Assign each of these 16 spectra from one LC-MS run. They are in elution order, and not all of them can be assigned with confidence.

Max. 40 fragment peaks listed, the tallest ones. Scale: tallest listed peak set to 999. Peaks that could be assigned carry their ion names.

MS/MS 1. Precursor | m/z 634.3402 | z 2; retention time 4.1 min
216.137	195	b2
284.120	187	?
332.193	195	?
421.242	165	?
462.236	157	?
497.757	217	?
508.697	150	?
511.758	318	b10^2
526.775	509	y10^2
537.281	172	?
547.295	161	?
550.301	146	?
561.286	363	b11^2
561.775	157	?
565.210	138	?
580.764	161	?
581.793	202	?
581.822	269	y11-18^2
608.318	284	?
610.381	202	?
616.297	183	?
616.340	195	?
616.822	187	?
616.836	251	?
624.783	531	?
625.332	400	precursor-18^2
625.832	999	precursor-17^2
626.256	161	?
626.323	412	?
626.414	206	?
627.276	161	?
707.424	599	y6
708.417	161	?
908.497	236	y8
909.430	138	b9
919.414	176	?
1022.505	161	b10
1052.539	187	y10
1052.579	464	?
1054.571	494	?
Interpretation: SKGSSNPHNLVK, 0.99
Calculated monoisotopic mass: 1266.6680 Da | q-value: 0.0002 | Measured neutral mass: 1266.666 Da

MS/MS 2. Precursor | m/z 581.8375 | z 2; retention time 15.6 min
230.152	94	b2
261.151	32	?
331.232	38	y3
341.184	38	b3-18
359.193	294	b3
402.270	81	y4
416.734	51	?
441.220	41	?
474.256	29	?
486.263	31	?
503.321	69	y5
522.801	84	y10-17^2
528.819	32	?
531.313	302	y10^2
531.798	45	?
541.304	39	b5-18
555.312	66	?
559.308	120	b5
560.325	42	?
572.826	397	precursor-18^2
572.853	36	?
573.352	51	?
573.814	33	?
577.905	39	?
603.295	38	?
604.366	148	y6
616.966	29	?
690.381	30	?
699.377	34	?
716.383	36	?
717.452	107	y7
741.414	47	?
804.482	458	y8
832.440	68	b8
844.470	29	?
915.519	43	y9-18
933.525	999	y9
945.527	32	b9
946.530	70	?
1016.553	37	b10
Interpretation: TKESLTTALAK, 0.99
Calculated monoisotopic mass: 1161.6605 Da | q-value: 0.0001 | Measured neutral mass: 1161.660 Da

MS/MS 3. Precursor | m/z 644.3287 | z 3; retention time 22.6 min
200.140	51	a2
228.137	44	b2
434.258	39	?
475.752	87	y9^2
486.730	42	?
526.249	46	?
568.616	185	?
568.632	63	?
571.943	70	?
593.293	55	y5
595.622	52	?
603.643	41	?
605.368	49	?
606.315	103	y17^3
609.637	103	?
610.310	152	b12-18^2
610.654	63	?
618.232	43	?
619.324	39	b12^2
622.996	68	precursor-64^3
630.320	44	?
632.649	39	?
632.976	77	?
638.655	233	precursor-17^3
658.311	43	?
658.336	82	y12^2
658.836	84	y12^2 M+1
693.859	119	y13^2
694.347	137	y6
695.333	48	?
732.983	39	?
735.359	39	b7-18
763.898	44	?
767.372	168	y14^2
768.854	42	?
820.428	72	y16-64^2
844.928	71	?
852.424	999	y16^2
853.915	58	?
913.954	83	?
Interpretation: NIGIM(+15.99)AHIDAGKTTTSER, 0.90
Calculated monoisotopic mass: 1929.9578 Da | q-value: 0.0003 | Measured neutral mass: 1929.964 Da

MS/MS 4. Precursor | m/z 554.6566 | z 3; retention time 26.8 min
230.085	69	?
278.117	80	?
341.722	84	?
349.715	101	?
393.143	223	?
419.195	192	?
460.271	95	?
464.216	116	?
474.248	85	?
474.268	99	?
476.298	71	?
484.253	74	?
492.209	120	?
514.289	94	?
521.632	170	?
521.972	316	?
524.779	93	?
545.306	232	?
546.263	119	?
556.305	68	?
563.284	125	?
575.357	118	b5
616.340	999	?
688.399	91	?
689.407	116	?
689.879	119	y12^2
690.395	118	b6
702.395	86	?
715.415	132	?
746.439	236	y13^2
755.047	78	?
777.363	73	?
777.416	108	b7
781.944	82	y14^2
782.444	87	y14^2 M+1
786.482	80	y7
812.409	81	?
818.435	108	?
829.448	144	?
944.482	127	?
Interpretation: VALKYDSVNKVNAIK, 0.99
Calculated monoisotopic mass: 1660.9512 Da | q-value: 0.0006 | Measured neutral mass: 1660.948 Da

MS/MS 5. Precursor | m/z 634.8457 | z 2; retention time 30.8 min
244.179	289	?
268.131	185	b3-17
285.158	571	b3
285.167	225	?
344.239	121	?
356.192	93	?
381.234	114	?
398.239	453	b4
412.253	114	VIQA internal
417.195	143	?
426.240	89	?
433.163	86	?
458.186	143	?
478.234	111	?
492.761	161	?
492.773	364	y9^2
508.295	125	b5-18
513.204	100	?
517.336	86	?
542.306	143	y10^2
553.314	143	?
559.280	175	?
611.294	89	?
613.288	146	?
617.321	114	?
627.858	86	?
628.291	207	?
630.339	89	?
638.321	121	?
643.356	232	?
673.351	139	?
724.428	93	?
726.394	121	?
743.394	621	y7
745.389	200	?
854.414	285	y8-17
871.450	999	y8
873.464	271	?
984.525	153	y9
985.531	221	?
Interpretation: ANVIQAEAEVPK, 0.90
Calculated monoisotopic mass: 1267.6772 Da | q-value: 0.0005 | Measured neutral mass: 1267.677 Da

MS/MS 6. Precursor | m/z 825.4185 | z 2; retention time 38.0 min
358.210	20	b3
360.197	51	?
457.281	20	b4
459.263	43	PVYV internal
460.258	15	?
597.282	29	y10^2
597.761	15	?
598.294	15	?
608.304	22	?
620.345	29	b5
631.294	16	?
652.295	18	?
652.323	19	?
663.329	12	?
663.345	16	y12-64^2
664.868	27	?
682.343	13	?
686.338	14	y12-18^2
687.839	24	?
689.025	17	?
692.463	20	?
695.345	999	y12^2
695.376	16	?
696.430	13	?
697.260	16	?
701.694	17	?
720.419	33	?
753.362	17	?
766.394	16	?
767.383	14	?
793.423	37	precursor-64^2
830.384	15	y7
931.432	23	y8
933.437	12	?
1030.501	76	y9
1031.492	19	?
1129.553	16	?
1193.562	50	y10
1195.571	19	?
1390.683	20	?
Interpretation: FIPVYVTENM(+15.99)VGHK, 0.90
Calculated monoisotopic mass: 1648.8283 Da | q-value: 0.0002 | Measured neutral mass: 1648.822 Da

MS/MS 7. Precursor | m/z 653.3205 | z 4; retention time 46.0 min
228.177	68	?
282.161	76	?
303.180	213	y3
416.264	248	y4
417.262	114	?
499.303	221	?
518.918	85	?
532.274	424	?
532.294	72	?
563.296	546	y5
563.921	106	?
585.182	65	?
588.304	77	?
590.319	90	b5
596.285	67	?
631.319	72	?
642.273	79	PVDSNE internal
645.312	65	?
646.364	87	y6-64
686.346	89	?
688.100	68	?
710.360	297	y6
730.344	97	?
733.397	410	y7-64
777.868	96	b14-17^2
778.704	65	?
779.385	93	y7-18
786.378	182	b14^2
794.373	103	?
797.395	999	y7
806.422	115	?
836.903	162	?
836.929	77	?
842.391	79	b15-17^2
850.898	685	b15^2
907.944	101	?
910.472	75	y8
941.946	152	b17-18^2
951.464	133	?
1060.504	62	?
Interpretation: VIVYDGKM(+15.99)HPVDSNEISFM(+15.99)LAGR, 0.90
Calculated monoisotopic mass: 2609.2618 Da | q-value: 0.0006 | Measured neutral mass: 2609.253 Da

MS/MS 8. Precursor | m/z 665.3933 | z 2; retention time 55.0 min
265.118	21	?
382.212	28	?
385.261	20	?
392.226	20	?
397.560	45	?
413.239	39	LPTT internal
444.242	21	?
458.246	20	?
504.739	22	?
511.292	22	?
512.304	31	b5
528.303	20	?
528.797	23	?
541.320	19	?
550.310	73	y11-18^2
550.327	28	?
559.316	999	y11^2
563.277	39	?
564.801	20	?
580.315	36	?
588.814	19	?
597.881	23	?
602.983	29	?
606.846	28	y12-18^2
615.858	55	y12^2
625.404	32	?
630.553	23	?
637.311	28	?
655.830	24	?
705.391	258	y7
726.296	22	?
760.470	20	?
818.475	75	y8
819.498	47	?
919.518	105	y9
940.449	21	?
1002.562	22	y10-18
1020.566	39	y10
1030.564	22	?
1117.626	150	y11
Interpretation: VLPTTIPAGFSVK, 0.99
Calculated monoisotopic mass: 1328.7704 Da | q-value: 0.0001 | Measured neutral mass: 1328.772 Da

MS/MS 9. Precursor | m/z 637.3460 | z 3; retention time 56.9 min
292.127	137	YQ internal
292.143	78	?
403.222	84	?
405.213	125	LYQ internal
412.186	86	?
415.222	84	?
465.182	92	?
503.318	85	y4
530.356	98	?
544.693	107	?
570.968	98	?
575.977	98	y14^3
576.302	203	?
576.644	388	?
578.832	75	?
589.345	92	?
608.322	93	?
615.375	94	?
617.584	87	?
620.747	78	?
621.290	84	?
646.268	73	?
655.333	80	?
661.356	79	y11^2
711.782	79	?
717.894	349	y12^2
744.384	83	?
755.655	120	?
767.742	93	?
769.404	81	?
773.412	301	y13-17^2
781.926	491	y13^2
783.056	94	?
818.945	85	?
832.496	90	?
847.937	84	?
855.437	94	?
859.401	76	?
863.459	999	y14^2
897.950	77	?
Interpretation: ALYQLQTM(+15.99)LSEIDKIK, 0.90
Calculated monoisotopic mass: 1909.0231 Da | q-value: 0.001 | Measured neutral mass: 1909.016 Da

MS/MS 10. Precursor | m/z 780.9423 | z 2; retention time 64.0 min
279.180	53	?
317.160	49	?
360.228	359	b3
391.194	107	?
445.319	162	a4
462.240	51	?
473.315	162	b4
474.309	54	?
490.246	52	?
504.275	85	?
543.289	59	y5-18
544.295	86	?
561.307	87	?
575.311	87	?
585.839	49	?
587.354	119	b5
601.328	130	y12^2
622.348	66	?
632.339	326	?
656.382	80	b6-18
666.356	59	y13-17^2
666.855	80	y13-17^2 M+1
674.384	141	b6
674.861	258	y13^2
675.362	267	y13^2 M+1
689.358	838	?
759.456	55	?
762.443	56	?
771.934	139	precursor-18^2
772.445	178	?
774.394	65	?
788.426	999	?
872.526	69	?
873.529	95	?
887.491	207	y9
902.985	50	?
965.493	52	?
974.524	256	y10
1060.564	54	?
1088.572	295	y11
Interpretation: LVFINSIVGGSIDAR, 0.85
Calculated monoisotopic mass: 1559.8671 Da | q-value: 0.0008 | Measured neutral mass: 1559.870 Da

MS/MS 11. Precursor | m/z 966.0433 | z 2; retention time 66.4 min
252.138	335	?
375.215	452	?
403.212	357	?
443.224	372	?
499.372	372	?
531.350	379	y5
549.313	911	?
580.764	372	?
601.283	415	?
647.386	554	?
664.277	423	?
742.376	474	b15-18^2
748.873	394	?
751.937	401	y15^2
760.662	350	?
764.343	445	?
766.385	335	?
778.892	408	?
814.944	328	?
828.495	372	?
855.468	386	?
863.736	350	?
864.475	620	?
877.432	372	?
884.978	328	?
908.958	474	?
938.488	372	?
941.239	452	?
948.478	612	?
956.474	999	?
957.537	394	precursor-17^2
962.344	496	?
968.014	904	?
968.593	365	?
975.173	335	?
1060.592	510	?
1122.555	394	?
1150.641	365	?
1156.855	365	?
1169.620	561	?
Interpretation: (-17.03)-QAVFPLSQHIGAPATAIVK, 0.60; SLINLGGSKSISISVAGGGGR selected as M+1, 0.10
More than one peptide fits the precursor and some of the fragments.
Measured neutral mass: 1930.072 Da

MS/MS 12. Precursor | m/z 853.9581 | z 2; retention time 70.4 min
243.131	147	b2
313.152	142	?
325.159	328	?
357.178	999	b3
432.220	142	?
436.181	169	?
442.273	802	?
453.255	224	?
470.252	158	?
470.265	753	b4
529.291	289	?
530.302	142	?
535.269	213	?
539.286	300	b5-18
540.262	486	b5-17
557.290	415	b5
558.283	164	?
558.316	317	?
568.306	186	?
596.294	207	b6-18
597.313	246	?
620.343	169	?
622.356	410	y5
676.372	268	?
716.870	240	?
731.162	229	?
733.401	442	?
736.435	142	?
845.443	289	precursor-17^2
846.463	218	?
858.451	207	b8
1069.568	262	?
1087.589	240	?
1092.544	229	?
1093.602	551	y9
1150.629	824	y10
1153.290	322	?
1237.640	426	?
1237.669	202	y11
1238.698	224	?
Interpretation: ELNISGPFNIQYLAK, 0.98
Calculated monoisotopic mass: 1705.9039 Da | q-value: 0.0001 | Measured neutral mass: 1705.902 Da

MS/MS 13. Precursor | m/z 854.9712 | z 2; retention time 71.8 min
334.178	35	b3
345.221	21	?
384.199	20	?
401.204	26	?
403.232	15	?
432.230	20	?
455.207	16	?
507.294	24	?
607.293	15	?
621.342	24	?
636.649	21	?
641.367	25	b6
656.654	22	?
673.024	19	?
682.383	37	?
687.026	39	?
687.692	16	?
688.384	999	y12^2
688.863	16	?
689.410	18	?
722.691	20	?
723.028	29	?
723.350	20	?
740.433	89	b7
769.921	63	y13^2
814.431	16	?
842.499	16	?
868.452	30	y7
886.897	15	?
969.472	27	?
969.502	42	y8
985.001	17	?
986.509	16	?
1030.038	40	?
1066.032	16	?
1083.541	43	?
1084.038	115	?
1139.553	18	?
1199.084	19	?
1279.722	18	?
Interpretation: LGYPPLVTPFSQYVK, 0.90
Calculated monoisotopic mass: 1707.9236 Da | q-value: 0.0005 | Measured neutral mass: 1707.928 Da

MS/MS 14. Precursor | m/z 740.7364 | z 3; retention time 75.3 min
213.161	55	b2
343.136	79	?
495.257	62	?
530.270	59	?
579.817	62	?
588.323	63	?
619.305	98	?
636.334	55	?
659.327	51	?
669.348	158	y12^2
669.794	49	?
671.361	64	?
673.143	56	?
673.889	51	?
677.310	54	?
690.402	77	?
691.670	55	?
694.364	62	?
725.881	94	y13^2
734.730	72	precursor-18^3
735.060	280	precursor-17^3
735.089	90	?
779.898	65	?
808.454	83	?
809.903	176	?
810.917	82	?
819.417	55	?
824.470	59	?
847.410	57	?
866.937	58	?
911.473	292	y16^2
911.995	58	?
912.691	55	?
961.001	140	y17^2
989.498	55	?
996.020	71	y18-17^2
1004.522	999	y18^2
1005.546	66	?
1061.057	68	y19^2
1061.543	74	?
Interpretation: VLSVEELLYAATLTNDNARK, 0.90
Calculated monoisotopic mass: 2219.1798 Da | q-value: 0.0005 | Measured neutral mass: 2219.187 Da

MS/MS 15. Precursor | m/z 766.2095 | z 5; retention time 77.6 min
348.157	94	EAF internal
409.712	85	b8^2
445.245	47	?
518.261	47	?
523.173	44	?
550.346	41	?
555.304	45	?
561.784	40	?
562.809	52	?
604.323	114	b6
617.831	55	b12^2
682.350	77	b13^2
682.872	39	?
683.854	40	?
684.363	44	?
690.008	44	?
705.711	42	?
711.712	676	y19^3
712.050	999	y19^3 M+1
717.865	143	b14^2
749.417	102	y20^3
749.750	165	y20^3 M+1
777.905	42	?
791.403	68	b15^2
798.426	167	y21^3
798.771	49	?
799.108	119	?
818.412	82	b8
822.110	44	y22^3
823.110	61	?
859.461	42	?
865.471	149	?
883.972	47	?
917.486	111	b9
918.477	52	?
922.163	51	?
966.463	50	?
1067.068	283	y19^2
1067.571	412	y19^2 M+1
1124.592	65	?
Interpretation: TKGGM(+15.99)IVDVFGIEAFLPGSQIDVKPIRDYDVFVGK, 0.60
Measured neutral mass: 3826.011 Da

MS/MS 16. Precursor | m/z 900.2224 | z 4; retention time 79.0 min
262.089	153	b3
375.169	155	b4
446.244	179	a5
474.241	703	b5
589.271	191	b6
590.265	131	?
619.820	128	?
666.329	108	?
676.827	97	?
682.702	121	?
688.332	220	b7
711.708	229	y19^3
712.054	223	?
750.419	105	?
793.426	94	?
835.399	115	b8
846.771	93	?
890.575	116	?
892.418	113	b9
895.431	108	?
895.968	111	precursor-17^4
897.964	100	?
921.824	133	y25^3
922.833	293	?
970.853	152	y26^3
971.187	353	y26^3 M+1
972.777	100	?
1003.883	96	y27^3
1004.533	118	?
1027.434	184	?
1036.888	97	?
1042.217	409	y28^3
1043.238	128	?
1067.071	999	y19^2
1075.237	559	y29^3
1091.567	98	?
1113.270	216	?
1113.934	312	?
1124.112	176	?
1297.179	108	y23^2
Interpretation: GGM(+15.99)IVDVFGIEAFLPGSQIDVKPIRDYDVFVGK, 0.90
Calculated monoisotopic mass: 3596.8589 Da | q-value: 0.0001 | Measured neutral mass: 3596.860 Da

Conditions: Proteolytic enzyme: trypsin. Analysis was carried out on timsTOF Pro.